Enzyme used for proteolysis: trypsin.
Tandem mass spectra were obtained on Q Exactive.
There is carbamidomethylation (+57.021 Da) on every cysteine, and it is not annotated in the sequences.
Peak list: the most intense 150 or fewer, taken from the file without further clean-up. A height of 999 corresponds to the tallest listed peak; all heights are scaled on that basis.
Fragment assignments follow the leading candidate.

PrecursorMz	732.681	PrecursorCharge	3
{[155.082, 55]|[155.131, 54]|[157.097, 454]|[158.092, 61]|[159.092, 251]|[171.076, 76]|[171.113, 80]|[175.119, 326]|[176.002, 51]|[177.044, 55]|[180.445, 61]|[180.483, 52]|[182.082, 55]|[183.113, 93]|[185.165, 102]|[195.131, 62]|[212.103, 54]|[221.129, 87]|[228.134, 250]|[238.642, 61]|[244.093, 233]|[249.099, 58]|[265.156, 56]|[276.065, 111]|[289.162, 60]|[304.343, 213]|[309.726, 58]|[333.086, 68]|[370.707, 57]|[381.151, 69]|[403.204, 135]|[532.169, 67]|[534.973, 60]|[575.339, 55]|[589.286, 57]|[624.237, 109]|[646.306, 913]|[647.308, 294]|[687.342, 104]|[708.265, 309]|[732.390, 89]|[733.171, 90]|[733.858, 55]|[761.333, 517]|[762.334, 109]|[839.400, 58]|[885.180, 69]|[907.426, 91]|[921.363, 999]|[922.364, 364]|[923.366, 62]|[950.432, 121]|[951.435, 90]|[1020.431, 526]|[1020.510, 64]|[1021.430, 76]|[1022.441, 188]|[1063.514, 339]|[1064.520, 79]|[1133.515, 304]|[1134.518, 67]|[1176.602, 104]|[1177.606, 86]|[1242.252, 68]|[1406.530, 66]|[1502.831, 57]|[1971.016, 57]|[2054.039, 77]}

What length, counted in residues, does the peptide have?
Its length is 19 residues.

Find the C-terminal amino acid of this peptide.
Arginine, R.

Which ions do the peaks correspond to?
y1 +R = 175.12; y2 +N = 289.16; y3 +N = 403.20; y4 +W = 589.29; y5 +G = 646.31; y6 +D = 761.33; y7 +C = 921.36; y8 +V = 1020.43; y9 +L = 1133.52; b2 +GV = 157.10; b3 +A = 228.13; b9 = 950.43; b10 +L = 1063.51; b11 +L = 1176.60; y1-NH3 = 158.09; internal VA = 171.11; internal DQ = 244.09; internal CD = 276.07; internal CDG = 333.09; internal DQH = 381.15; Imm-W = 159.09; y5 isotope = 647.31; y6 isotope = 762.33; y7 isotope = 922.36; y7 2nd isotope = 923.37; b9 isotope = 951.44; y8 isotope = 1021.43; b10 isotope = 1064.52; y9 isotope = 1134.52; b11 isotope = 1177.61

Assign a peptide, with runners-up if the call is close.
GVAVDQHDQLLVCDGWNNR
Conf.: firm

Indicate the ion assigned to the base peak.
m/z 921.363 = y7; the last 7 residues (CDGWNNR), charge 1+.

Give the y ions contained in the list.
y1, y2, y3, y4, y5, y6, y7, y8 and y9.

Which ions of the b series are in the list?
b2, b3, b9, b10 and b11.

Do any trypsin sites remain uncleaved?
Missed sites: 0.